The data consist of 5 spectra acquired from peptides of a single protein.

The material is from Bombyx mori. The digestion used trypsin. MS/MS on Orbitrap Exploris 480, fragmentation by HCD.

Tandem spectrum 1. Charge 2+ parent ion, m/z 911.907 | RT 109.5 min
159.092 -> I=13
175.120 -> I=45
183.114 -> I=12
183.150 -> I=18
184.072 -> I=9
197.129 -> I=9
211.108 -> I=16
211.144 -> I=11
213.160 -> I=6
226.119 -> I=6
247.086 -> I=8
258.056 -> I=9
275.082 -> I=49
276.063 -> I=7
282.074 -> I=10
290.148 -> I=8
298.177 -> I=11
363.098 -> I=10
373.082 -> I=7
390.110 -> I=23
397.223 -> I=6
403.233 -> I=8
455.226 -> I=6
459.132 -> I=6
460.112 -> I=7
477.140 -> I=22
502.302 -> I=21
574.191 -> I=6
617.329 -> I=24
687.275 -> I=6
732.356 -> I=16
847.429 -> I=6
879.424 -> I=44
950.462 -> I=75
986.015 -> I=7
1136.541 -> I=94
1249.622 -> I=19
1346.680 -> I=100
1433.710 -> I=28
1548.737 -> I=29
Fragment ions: 175.120 y1 +R; 290.148 y2 +D; 403.233 y3 +I; 502.302 y4 +V; 617.329 y5 +D; 732.356 y6 +D; 879.424 y7 +F; 950.462 y8 +A; 1136.541 y9 +W; 1249.622 y10 +I; 1346.680 y11 +P; 1433.710 y12 +S; 1548.737 y13 +D; 275.082 b2 +NC(cam); 390.110 b3 +D; 477.140 b4 +S; 574.191 b5 +P; 687.275 b6 +I; 258.056 b2-NH3; 373.082 b3-NH3; 459.132 b4-H2O; 460.112 b4-NH3; 247.086 a2; 183.150 int. PI-CO; 211.144 int. PI; 213.160 int. VI; 298.177 int. SPI; 363.098 int. C(cam)DS; 397.223 int. PIW; 159.092 immonium W
Rank 1: NC(cam)DSPIWAFDDVIDR - 0.99

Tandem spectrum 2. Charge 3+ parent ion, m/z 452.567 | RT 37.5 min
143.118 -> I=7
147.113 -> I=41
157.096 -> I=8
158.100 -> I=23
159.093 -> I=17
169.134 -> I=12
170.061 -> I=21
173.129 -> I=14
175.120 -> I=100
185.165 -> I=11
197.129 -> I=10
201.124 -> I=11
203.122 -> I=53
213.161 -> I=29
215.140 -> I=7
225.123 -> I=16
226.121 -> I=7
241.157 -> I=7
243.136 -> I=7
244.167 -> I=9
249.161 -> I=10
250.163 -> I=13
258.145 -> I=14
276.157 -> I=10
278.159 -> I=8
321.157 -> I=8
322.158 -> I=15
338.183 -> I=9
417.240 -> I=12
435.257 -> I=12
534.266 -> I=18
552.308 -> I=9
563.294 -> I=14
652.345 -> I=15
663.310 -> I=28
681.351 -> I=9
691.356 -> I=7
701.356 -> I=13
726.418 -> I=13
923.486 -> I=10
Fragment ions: 147.113 y1 +K; 276.157 y2 +E; 552.308 y4 +YL; 681.351 y5 +E; 923.486 y7 +NK; 563.294 y9 2+ +TT; 338.183 b6 2+; 258.145 y2-H2O; 203.122 a2
Rank 1: MVTTNKEYLEK - 0.99

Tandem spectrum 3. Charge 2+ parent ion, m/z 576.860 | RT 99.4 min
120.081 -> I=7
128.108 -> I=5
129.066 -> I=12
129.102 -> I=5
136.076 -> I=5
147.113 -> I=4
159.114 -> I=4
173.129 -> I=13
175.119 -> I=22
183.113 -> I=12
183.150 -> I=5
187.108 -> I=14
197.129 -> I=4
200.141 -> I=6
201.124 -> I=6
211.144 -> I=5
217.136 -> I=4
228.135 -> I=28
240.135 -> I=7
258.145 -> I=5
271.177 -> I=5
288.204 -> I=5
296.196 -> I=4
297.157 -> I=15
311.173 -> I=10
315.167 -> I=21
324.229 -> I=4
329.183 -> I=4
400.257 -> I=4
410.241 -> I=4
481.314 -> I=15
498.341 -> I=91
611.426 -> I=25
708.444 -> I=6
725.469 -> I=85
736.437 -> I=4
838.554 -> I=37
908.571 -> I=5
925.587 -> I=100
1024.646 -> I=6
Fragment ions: 175.119 y1 +R; 288.204 y2 +I; 498.341 y4 +PI; 611.426 y5 +I; 725.469 y6 +N; 838.554 y7 +L; 925.587 y8 +S; 1024.646 y9 +V; 129.066 b2 +GA; 228.135 b3 +V; 315.167 b4 +S; 271.177 y2-NH3; 481.314 y4-NH3; 708.444 y6-NH3; 297.157 b4-H2O; 410.241 b5-H2O; 200.141 a3; 159.114 int. VS-CO; 173.129 int. SL-CO; 183.113 int. SL-H2O; 183.150 int. IP-CO; 187.108 int. VS; 201.124 int. SL; 211.144 int. IP; 240.135 int. AVS-H2O; 258.145 int. AVS; 324.229 int. IPI
Rank 1: GAVSLNIPIIR - 0.99

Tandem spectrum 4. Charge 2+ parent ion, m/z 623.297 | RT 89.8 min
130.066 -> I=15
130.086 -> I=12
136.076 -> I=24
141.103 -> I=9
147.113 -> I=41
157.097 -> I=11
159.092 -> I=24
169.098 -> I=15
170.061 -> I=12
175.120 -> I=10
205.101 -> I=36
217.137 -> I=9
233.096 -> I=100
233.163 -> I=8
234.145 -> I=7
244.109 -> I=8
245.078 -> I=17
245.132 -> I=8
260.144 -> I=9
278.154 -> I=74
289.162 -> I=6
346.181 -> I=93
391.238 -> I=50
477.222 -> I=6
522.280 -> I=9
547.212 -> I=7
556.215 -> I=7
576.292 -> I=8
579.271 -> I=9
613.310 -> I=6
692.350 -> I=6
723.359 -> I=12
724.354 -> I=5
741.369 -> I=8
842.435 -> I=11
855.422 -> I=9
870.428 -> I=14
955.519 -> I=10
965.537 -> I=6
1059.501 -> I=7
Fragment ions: 147.113 y1 +K; 234.145 y2 +S; 579.271 y5 +TED; 692.350 y6 +L; 855.422 y7 +Y; 1059.501 y9 +GF; 244.109 b2 +WG; 130.086 y1-NH3; 136.076 immonium Y; 159.092 immonium W
Rank 1: WGFYLTEDSK - 0.99

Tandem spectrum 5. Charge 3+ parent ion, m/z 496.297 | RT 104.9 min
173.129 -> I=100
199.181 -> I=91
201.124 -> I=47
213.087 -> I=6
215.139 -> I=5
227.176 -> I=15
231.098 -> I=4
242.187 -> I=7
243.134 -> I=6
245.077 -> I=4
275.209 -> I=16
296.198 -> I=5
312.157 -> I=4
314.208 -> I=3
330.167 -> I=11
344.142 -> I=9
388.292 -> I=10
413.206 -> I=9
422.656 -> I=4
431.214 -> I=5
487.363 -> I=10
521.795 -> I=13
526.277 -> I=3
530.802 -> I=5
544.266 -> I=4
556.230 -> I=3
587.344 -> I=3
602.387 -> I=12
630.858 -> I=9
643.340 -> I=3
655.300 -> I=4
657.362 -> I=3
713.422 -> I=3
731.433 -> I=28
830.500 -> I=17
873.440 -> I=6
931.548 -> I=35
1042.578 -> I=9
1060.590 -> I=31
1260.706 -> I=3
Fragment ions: 275.209 y2 +KK; 388.292 y3 +L; 487.363 y4 +V; 602.387 y5 +D; 731.433 y6 +E; 830.500 y7 +V; 931.548 y8 +T; 1060.590 y9 +E; 530.802 y9 2+; 587.344 y10 2+ +L; 1260.706 y11 +S; 630.858 y11 2+; 227.176 b2 +LI; 314.208 b3 +S; 713.422 y6-H2O; 1042.578 y9-H2O; 521.795 y9-H2O 2+; 296.198 b3-H2O; 199.181 a2; 173.129 int. IS-CO; 201.124 int. IS; 213.087 int. ET-H2O; 215.139 int. LE-CO; 231.098 int. ET; 242.187 int. LK; 243.134 int. LE; 245.077 int. ED; 312.157 int. SLE-H2O; 330.167 int. SLE; 431.214 int. SLET
Rank 1: LISLETVEDVLKK - 0.99

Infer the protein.
Sphingomyelin phosphodiesterase (A0A8R1WGR6).

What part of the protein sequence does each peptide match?
LISLETVEDVLKK (19-31), GAVSLNIPIIR (119-129), NCDSPIWAFDDVIDR (284-298), WGFYLTEDSK (387-396), MVTTNKEYLEK (595-605).

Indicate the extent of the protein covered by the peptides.
Coverage by residue: 60 of 654 (9%).